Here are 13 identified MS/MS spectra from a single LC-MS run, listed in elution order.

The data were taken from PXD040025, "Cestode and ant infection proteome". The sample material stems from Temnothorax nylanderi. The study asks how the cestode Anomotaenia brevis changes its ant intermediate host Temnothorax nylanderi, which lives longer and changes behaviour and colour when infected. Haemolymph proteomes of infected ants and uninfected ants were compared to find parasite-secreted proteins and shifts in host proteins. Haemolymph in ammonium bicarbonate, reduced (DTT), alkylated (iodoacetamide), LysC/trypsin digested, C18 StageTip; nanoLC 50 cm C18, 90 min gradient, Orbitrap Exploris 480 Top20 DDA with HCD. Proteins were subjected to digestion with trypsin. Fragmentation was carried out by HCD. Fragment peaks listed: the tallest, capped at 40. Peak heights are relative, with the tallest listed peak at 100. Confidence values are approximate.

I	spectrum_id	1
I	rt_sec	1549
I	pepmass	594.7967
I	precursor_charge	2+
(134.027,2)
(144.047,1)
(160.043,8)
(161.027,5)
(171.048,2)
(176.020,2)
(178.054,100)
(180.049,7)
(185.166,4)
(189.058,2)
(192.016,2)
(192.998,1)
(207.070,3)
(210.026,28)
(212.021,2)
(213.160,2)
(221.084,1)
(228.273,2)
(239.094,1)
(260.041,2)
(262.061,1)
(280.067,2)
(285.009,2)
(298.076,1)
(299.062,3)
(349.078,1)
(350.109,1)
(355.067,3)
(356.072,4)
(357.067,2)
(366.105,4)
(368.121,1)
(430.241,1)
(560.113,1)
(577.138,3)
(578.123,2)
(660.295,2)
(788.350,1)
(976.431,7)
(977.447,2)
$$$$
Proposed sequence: IVSTQDDTPGR [probable, 90%]
Modifications: none
Mass error: +0.5 ppm
Stretches of unproven order: I1-V2, S3-T4, T8-R11
Peak identities:
m/z 185.166: a2
m/z 213.160: b2
m/z 430.241: y4
m/z 660.295: y6
m/z 788.350: y7
m/z 976.431: y9

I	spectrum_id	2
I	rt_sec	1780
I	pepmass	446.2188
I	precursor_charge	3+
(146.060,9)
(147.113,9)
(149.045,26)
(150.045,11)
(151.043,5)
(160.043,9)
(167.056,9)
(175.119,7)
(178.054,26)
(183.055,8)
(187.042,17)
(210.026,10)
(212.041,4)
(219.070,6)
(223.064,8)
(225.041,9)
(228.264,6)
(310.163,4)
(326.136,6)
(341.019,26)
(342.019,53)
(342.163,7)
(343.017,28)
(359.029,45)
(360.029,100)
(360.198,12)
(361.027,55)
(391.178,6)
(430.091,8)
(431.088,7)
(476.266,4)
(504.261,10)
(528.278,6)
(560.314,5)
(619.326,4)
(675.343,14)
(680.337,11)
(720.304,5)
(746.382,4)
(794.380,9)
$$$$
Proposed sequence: RM[+15.9949]SLIEEEGEK [probable, 90%]
Modifications: oxidation on M2
Mass error: +0.4 ppm
Protein: Alpha-1,4 glucan phosphorylase (LOC112461106, A0A6J1QHX1)
Stretches of unproven order: R1-S3, E7-E10
Peak identities:
m/z 147.113: y1
m/z 391.178: b3
m/z 476.266: a4
m/z 504.261: b4
m/z 720.304: y6
m/z 746.382: b6

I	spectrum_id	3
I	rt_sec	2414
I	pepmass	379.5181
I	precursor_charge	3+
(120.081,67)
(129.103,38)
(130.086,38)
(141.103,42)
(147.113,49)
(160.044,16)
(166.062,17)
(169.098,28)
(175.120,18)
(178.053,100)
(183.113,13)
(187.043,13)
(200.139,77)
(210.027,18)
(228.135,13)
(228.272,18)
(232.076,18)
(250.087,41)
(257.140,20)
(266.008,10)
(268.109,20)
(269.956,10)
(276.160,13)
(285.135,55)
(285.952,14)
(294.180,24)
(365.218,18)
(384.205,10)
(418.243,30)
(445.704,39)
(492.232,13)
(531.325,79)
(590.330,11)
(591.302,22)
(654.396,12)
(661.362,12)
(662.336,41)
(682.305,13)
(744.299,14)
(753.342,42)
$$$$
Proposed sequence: VFHADSDAFK [secure, 99%]
Modifications: none
Mass error: +2.3 ppm
Stretches of unproven order: V1-F2, D5-D7
Peak identities:
m/z 120.081: imm. F
m/z 129.103: y1-H2O
m/z 130.086: y1-NH3
m/z 147.113: y1
m/z 183.113: y3^2
m/z 294.180: y2
m/z 365.218: y3
m/z 384.205: b3
m/z 445.704: y8^2
m/z 682.305: y6
m/z 753.342: y7

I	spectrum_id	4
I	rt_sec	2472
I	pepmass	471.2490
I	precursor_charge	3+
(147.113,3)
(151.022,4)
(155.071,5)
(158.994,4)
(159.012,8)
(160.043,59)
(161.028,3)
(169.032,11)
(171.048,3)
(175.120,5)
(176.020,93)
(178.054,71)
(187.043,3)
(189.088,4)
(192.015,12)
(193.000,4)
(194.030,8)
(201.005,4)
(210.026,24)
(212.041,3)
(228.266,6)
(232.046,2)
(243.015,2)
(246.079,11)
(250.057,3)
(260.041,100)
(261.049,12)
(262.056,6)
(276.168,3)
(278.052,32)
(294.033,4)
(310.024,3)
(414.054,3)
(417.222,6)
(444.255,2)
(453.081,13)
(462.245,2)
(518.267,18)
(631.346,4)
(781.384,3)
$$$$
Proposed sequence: ALHSAVDSLTNQR [probable, 90%]
Modifications: none
Mass error: +2.6 ppm
Stretches of unproven order: A1-S8, N11-Q12
Peak identities:
m/z 175.120: y1
m/z 417.222: y3
m/z 462.245: b5-H2O
m/z 518.267: y4
m/z 631.346: y5
m/z 781.384: b8

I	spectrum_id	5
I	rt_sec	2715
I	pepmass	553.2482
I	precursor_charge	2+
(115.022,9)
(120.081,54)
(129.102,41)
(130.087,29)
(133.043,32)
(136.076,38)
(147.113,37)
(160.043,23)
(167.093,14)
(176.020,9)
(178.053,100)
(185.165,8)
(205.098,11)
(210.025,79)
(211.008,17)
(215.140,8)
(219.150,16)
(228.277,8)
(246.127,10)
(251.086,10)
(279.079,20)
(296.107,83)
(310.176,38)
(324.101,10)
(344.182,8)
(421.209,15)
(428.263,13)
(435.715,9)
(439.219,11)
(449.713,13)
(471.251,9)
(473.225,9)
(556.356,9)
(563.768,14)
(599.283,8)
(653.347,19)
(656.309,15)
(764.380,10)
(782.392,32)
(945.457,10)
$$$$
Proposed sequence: C[+57.0215]YETLEYK [secure, 99%]
Modifications: carbamidomethylation on C1
Mass error: +1.9 ppm
Protein: Ant venom allergen Sol i 2/4 domain-containing protein (DBV15_11912, A0A4S2KN37)
Stretches of unproven order: T4-L5
Peak identities:
m/z 129.102: y1-H2O
m/z 130.087: y1-NH3
m/z 133.043: a1
m/z 136.076: imm. Y
m/z 147.113: y1
m/z 215.140: int TL
m/z 296.107: a2
m/z 310.176: y2
m/z 324.101: b2
m/z 344.182: int ETL
m/z 421.209: y3-H2O
m/z 439.219: y3
m/z 473.225: int ETLE
m/z 653.347: y5
m/z 764.380: y6-H2O
m/z 782.392: y6
m/z 945.457: y7

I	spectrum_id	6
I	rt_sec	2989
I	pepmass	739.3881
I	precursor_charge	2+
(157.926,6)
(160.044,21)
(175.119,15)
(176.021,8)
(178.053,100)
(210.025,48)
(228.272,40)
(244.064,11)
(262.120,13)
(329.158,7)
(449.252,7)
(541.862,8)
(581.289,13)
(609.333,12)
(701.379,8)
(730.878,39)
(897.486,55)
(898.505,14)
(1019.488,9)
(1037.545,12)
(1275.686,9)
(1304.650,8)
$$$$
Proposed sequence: FNYRPVQNLGNR [probable, 90%]
Modifications: none
Mass error: +2.1 ppm
Stretches of unproven order: F1-N2, Y3-R4, P5-V6, Q7-N8, L9-N11
Peak identities:
m/z 175.119: y1
m/z 262.120: b2
m/z 329.158: y3-NH3
m/z 449.252: y8^2
m/z 581.289: b4
m/z 701.379: y6
m/z 730.878: prec-NH3^2
m/z 897.486: y8
m/z 1019.488: b8

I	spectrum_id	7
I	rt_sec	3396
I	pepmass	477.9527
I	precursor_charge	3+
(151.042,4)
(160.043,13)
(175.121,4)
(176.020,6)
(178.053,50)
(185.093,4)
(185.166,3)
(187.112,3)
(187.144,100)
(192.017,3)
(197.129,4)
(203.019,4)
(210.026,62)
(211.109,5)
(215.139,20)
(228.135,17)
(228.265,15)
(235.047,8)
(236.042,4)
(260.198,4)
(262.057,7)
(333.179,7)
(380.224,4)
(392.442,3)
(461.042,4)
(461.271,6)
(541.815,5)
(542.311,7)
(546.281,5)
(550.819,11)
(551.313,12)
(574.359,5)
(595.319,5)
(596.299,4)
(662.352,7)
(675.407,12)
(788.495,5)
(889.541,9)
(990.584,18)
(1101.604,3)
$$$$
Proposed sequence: TIVQTTLTLKGEK [secure, 99%]
Modifications: none
Mass error: +1.3 ppm
Stretches of unproven order: T1-I2, V3-Q4, G11-K13
Peak identities:
m/z 187.144: a2
m/z 197.129: b2-H2O
m/z 215.139: b2
m/z 228.135: int VQ
m/z 333.179: y3
m/z 461.271: y4
m/z 550.819: y10-H2O^2
m/z 551.313: y10-NH3^2
m/z 574.359: y5
m/z 675.407: y6
m/z 788.495: y7
m/z 889.541: y8
m/z 990.584: y9
m/z 1101.604: y10-NH3

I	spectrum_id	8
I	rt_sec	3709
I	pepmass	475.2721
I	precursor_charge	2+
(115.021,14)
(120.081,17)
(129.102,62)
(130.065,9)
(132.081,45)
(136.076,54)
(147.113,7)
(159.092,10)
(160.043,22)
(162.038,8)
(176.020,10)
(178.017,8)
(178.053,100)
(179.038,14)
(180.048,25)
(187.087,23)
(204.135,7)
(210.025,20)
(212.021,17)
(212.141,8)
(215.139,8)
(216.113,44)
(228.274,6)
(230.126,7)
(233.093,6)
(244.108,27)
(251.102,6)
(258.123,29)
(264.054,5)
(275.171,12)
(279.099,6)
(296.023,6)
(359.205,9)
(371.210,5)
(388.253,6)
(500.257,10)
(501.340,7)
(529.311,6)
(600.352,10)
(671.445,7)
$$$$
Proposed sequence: YDGIIIAGK [secure, 99%]
Modifications: none
Mass error: +1.7 ppm
Stretches of unproven order: Y1-D2, G3-I4
Peak identities:
m/z 129.102: y1-H2O
m/z 136.076: imm. Y
m/z 147.113: y1
m/z 204.135: y2
m/z 251.102: a2
m/z 275.171: y3
m/z 279.099: b2
m/z 388.253: y4
m/z 501.340: y5
m/z 671.445: y7

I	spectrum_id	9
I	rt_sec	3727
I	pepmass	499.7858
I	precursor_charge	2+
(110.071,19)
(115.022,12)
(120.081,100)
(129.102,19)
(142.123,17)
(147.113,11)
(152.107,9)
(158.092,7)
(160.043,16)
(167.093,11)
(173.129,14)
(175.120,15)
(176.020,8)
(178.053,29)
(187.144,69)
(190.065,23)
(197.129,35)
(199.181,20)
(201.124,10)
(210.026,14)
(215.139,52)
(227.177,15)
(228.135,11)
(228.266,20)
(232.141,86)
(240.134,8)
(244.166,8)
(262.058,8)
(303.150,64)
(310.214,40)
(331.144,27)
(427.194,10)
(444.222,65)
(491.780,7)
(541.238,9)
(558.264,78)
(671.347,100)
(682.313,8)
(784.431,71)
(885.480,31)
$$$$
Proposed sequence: LTILNPDGR [secure, 99%]
Modifications: none
Mass error: +1.4 ppm
Stretches of unproven order: P6-D7
Peak identities:
m/z 158.092: y1-NH3
m/z 175.120: y1
m/z 187.144: a2
m/z 197.129: b2-H2O
m/z 199.181: int IL-CO
m/z 215.139: b2
m/z 227.177: int IL
m/z 228.135: int LN
m/z 232.141: y2
m/z 310.214: b3-H2O
m/z 427.194: y4-NH3
m/z 444.222: y4
m/z 541.238: y5-NH3
m/z 558.264: y5
m/z 671.347: y6
m/z 784.431: y7
m/z 885.480: y8

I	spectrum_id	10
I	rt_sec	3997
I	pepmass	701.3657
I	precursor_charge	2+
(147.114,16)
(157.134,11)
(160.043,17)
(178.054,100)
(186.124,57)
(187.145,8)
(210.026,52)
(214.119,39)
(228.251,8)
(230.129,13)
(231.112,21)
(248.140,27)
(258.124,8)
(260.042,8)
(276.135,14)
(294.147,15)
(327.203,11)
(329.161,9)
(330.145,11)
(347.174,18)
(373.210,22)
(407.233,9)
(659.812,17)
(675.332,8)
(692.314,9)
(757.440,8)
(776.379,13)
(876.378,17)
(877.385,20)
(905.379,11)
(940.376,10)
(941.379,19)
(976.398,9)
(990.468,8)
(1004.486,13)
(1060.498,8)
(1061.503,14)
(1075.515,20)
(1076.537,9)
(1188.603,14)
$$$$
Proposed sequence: NVIADITGSSAPEK [secure, 99%]
Modifications: none
Mass error: +1.5 ppm
Stretches of unproven order: N1-V2, D5-I6, G8-A11, P12-E13
Peak identities:
m/z 147.114: y1
m/z 186.124: a2
m/z 214.119: b2
m/z 327.203: b3
m/z 329.161: y7-H2O^2
m/z 373.210: y3
m/z 675.332: y7
m/z 776.379: y8
m/z 1004.486: y10
m/z 1075.515: y11
m/z 1188.603: y12

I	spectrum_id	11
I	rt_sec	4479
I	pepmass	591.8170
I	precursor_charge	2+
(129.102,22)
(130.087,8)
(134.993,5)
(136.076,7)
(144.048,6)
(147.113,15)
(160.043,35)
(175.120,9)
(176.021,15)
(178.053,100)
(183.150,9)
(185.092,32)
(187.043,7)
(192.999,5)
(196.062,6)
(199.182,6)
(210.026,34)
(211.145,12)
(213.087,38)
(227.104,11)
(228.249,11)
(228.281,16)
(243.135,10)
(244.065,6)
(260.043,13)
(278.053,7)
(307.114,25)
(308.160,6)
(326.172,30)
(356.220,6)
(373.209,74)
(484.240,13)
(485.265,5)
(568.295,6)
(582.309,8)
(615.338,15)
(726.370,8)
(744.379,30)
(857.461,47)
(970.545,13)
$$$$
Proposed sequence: DPIIEIEPEK [secure, 99%]
Modifications: none
Mass error: +1.2 ppm
Protein: Prostaglandin E synthase 3 (LOC112453003, A0A6J1PI61)
Stretches of unproven order: D1-P2, I6-E7, P8-E9
Peak identities:
m/z 129.102: y1-H2O
m/z 130.087: y1-NH3
m/z 147.113: y1
m/z 183.150: int PI-CO
m/z 185.092: a2
m/z 211.145: int PI
m/z 213.087: b2
m/z 227.104: int EP
m/z 243.135: int IE
m/z 308.160: b3-H2O
m/z 326.172: b3
m/z 356.220: int IIE
m/z 373.209: y3
m/z 484.240: y4-H2O
m/z 568.295: b5
m/z 615.338: y5
m/z 726.370: y6-H2O
m/z 744.379: y6
m/z 857.461: y7
m/z 970.545: y8

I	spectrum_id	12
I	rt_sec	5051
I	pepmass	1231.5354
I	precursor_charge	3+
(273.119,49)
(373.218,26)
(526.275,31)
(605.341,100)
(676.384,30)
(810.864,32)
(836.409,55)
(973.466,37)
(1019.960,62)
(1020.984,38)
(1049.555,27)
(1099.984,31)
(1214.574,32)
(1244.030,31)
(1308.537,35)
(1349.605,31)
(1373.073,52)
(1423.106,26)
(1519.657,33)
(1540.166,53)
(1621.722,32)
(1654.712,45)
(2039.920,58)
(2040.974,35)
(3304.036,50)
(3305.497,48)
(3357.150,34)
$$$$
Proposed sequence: NTGLGTASFVEEC[+57.0215]QC[+57.0215]PTGYTGLSC[+57.0215]EHC[+57.0215]APGYLR [probable, 90%]
Modifications: carbamidomethylation on C13, carbamidomethylation on C15, carbamidomethylation on C24 and carbamidomethylation on C27
Mass error: +1.2 ppm
Stretches of unproven order: N1-G3, L4-V10, C13-Q14, P16-Y19, G21-E25, P29-R33
Peak identities:
m/z 273.119: b3
m/z 605.341: y5
m/z 676.384: y6
m/z 810.864: y14^2
m/z 836.409: y7
m/z 973.466: y8
m/z 1019.960: y18^2
m/z 1099.984: y19^2
m/z 1244.030: y21^2
m/z 1308.537: y22^2
m/z 1373.073: y23^2
m/z 1519.657: y13
m/z 1654.712: b15

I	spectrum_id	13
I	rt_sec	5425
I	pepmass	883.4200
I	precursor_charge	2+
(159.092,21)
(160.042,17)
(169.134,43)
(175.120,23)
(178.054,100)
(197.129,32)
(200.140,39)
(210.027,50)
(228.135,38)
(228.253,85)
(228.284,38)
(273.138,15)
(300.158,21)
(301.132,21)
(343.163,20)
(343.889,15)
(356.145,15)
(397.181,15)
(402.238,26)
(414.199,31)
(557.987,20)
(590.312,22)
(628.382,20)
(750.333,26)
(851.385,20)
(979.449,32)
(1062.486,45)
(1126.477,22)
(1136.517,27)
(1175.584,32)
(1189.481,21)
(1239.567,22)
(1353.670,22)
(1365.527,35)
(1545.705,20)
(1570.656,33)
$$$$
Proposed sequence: NLDALLM[+15.9949]QTC[+57.0215]GPNFR [secure, 99%]
Modifications: oxidation on M7 and carbamidomethylation on C10
Mass error: -1.9 ppm
Stretches of unproven order: N1-L2, G11-F14
Peak identities:
m/z 175.120: y1
m/z 200.140: a2
m/z 228.135: b2
m/z 300.158: int LDA
m/z 343.163: b3
m/z 414.199: b4
m/z 590.312: y5
m/z 750.333: y6
m/z 851.385: y7
m/z 979.449: y8
m/z 1062.486: y9-CH4SO
m/z 1126.477: y9
m/z 1239.567: y10